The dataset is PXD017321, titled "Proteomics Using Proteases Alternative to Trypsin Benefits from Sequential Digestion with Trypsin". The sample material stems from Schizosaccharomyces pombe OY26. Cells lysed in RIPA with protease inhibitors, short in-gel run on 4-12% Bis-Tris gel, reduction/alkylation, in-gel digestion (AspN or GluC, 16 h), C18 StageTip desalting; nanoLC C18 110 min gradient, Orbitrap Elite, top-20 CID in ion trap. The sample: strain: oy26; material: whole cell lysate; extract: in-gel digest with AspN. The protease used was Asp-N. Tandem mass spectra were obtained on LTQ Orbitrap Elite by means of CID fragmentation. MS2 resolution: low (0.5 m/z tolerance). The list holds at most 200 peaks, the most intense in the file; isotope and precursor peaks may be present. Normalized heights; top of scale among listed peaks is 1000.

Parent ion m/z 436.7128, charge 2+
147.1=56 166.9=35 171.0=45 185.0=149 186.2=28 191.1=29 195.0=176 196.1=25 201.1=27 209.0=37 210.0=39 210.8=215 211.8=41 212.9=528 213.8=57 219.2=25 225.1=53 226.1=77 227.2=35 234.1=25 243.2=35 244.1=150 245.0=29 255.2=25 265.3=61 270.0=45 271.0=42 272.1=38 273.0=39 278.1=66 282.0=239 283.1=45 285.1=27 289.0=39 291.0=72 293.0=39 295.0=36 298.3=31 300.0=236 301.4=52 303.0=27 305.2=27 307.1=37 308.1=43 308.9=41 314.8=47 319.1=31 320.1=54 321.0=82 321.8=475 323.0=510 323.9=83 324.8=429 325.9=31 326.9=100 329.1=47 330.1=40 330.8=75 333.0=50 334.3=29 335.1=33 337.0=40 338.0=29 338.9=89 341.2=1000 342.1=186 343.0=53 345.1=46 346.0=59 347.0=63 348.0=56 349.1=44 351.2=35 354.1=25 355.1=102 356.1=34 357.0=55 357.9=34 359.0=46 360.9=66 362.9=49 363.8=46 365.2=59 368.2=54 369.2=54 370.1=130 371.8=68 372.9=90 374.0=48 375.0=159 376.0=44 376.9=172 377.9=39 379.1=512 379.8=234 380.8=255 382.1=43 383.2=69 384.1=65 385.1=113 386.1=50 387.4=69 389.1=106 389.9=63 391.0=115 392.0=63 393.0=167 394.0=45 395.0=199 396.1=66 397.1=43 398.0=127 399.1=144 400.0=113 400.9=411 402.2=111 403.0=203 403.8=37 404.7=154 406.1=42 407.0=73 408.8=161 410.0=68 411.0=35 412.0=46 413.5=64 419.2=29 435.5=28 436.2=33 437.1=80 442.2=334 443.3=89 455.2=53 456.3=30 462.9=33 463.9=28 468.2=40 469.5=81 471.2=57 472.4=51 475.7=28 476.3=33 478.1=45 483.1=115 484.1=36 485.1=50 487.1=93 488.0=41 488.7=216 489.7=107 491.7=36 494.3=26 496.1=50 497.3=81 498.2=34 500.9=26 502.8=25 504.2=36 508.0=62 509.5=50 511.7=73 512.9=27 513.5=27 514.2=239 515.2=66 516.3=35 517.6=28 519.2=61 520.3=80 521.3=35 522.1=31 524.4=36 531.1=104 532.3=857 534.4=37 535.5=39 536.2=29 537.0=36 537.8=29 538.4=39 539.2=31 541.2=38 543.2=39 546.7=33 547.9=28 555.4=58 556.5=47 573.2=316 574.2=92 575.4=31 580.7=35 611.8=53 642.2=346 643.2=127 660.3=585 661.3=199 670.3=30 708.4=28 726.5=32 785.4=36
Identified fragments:
  244.1 y2
  341.2 y3
  442.2 y4
  573.2 y5
  660.3 y6
  379.1 y7++
  212.9 b2
  300.0 b3
  532.3 b5
  195.0 b2-H2O
  282.0 b3-H2O
  514.2 b5-H2O
  185.0 a2
  443.3 y4 M+1
  515.2 b5-H2O M+1
  574.2 y5 M+1
  661.3 y6 M+1
Peptide candidates:
- DPSMTPPK 99%
PTMs: none | Mass error: +0.1 ppm | Intensity explained: 31% | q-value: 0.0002 | Protein: Argininosuccinate synthase (arg12, O94354) | Position in protein: 198-205 | Precursor neutral mass: 871.411 Da